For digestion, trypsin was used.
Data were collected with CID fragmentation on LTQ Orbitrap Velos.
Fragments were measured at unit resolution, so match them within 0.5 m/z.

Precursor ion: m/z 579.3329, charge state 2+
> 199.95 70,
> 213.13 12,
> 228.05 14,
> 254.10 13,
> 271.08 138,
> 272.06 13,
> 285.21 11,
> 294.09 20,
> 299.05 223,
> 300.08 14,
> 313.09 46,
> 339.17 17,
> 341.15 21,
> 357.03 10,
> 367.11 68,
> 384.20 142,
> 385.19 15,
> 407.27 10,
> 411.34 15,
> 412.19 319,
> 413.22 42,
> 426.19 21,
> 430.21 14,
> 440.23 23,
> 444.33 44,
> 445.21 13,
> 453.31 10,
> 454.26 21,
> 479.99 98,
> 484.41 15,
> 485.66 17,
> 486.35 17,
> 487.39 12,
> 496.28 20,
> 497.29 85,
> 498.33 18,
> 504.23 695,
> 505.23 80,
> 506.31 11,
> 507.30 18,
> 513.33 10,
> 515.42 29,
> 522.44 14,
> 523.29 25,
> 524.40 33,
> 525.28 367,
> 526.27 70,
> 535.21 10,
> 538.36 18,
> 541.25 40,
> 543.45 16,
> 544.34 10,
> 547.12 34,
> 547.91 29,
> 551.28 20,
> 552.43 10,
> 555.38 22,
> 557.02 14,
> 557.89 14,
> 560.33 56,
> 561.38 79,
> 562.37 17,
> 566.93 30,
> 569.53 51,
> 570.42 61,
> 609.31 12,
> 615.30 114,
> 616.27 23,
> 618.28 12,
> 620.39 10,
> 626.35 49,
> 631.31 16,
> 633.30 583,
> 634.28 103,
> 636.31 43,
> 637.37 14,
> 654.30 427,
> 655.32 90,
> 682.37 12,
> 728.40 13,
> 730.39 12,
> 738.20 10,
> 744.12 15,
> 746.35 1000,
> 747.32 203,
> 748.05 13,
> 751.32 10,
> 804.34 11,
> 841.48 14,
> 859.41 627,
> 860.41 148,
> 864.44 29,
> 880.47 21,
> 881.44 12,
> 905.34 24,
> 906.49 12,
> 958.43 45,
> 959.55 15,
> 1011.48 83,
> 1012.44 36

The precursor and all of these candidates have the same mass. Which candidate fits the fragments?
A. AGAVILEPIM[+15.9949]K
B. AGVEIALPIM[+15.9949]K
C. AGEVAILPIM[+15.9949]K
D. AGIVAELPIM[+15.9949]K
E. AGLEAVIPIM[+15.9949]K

Answer: A

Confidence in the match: high, 99%
Annotation: 746.35 is y6, 504.23 is y4, 859.41 is y7, 633.30 is y5, 654.30 is b7, 525.28 is b6, 412.19 is b5, 299.05 is b4, 747.32 is y6 13C, 860.41 is y7 13C, 384.20 is a5, 271.08 is a4, 615.30 is y5-H2O, 634.28 is y5 13C, 479.99 is y8(2+), 655.32 is b7 13C, 497.29 is a6, 1011.48 is b10, 505.23 is y4 13C, 526.27 is b6 13C, 199.95 is b3, 570.42 is p-H2O(2+), 626.35 is a7, 958.43 is y8, 636.31 is b7-H2O, 413.22 is b5 13C, 515.42 is y9(2+), 864.44 is b9, 294.09 is y2, 959.55 is y8 13C, 637.37 is b7-H2O 13C